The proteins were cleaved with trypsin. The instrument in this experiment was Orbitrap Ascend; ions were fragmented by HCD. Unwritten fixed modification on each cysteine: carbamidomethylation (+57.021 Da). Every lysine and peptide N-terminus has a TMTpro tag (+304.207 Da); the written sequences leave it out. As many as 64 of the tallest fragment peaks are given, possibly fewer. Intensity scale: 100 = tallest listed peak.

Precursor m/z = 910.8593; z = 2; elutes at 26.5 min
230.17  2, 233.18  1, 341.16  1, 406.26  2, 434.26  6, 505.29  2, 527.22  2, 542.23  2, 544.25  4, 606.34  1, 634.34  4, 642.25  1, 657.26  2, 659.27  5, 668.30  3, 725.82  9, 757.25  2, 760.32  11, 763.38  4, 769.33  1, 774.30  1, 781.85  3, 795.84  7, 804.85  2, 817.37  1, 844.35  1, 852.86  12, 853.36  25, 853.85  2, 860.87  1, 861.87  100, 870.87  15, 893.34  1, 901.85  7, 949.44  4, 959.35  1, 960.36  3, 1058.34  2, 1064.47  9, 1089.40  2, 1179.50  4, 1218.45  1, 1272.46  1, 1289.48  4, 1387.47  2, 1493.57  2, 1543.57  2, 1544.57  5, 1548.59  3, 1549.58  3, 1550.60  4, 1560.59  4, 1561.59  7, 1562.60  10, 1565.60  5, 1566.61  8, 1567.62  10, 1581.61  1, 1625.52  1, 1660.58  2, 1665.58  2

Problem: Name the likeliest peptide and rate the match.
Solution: EAEEGEDDRDS(ph)AN, probability 0.99

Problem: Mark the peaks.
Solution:
- a1, 406.26
- b1, 434.26
- b2, 505.29
- y5-98, 544.25
- a3, 606.34
- b3, 634.34
- y6-98, 659.27
- b9^2+, 668.30
- b10^2+, 725.82
- y6, 757.25
- b11-98^2+, 760.32
- b4, 763.38
- y7-98, 774.30
- b12-98^2+, 795.84
- precursor-98^2+, 861.87
- precursor-18^2+, 901.85
- b6, 949.44
- y9-98, 960.36
- y9, 1058.34
- b7, 1064.47
- b8, 1179.50
- y11-98, 1218.45
- y12-98, 1289.48
- y12, 1387.47

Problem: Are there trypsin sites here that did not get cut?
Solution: The peptide has 1, after R9.

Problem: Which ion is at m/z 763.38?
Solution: m/z 763.38 is due to b4, that is, the first 4 residues (EAEE), charge 1+.

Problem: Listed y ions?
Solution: y6, y9 and y12.

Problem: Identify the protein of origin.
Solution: Heterogeneous nuclear ribonucleoproteins C1/C2 (HNRNPC, P07910), residues 289 to 301.